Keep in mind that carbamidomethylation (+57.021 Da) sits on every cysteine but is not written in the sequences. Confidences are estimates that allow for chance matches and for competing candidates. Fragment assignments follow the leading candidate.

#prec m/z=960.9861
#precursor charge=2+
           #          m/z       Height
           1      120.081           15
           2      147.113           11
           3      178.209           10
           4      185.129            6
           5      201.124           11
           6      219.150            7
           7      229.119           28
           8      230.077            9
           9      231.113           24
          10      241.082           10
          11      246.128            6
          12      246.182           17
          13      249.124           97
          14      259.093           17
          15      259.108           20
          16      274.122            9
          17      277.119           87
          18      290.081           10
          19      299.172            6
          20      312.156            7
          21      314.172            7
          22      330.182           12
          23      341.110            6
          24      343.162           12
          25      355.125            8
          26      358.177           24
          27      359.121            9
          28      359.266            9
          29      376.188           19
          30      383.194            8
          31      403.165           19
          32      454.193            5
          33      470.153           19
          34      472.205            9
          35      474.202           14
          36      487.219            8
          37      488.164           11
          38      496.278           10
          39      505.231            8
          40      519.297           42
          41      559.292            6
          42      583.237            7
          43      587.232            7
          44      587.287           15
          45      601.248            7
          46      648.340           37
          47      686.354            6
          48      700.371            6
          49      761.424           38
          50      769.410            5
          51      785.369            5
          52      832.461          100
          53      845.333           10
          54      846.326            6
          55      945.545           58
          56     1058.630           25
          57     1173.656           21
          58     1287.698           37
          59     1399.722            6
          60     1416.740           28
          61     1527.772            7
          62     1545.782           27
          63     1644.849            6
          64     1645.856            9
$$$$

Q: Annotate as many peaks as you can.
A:
imm F	120.081
y(1)	147.113
internal IA	185.129
internal VE-28	201.124
internal VE	229.119
internal ND	230.077
internal EE-18	241.082
internal CI-28	246.128
y(2)	246.182
a(2)	249.124
internal EE	259.093
b(2)-18	259.108
internal CI	274.122
b(2)	277.119
internal EC	290.081
internal ALE	314.172
internal END-18	341.110
internal NDL	343.162
b(3)-18	358.177
internal END	359.121
y(3)	359.266
b(3)	376.188
internal LEC	403.165
internal VEEN	472.205
internal ALEC	474.202
b(4)-18	487.219
internal EEND	488.164
b(4)	505.231
y(4)	519.297
y(5)	648.340
y(6)	761.424
y(7)	832.461
b(7)-18	845.333
b(7)-18 iso1	846.326
y(8)	945.545
y(9)	1058.630
y(10)	1173.656
y(11)	1287.698
y(12)-17	1399.722
y(12)	1416.740
y(13)-18	1527.772
y(13)	1545.782
y(14)	1644.849
y(14) iso1	1645.856

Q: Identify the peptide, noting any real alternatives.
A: EFVEENDLIALECIVK
Conf.: very strong
Runners-up: none

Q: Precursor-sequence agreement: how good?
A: The m/z should be 960.9848 in theory, so the error is +1.4 ppm.

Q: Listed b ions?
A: b2, b3 and b4.

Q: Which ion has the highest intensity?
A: That's y(7) at m/z 832.461, in other words the last 7 residues (ALECIVK), charge 1+.